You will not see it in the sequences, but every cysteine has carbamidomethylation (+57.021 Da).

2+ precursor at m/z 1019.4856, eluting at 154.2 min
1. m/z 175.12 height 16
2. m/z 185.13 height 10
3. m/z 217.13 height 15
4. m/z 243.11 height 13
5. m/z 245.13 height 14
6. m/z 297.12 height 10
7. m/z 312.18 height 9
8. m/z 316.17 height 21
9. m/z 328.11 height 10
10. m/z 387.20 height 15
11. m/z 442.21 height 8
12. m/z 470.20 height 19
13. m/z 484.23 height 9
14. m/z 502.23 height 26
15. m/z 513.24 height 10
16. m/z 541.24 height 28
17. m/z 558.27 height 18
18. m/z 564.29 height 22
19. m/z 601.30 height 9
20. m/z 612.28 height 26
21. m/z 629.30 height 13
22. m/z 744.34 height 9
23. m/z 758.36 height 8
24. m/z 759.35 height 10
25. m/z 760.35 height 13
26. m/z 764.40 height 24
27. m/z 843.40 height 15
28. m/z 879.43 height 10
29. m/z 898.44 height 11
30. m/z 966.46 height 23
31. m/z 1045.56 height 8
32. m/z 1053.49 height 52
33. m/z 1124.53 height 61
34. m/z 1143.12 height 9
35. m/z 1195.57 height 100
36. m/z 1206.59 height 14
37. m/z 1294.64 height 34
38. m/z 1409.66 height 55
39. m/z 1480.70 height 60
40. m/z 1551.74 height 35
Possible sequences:
1. AGNPFAADVAASSDSLGGQFR, 0.99
Formula: C87H132N26O31
Precursor mass error: +0.7 ppm
Matched intensity: 83%
Bonds covered: 13 of 20
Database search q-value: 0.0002
Observed mass: 2036.957 Da
Order not shown by the fragments: A1-N3, P4-F5, S15-L16, G17-F20
Peaks accounted for: {"175.12": "y1", "564.29": "y5", "764.40": "y7", "879.43": "y8", "966.46": "y9", "1053.49": "y10", "1124.53": "y11", "1195.57": "y12", "1294.64": "y13", "1409.66": "y14", "1480.70": "y15", "1551.74": "y16", "898.44": "y18++", "243.11": "b3", "558.27": "b6", "629.30": "b7", "843.40": "b9", "470.20": "b5-NH3", "541.24": "b6-NH3", "612.28": "b7-NH3", "217.13": "internal PF-CO", "245.13": "internal PF", "316.17": "internal PFA", "387.20": "internal PFAA", "502.23": "internal PFAAD"}

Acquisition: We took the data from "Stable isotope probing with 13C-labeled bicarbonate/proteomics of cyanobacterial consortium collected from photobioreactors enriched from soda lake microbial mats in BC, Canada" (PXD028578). The sample is from Phormidium sp. OSCR. Sample conditions: material: cell pellet; treatment: 13C-bicarbonate (2% 13C); setting: stirred photobioreactor, 16:8 h light:dark. Proteins were subjected to digestion with trypsin. MS/MS on Q Exactive, fragmentation by HCD.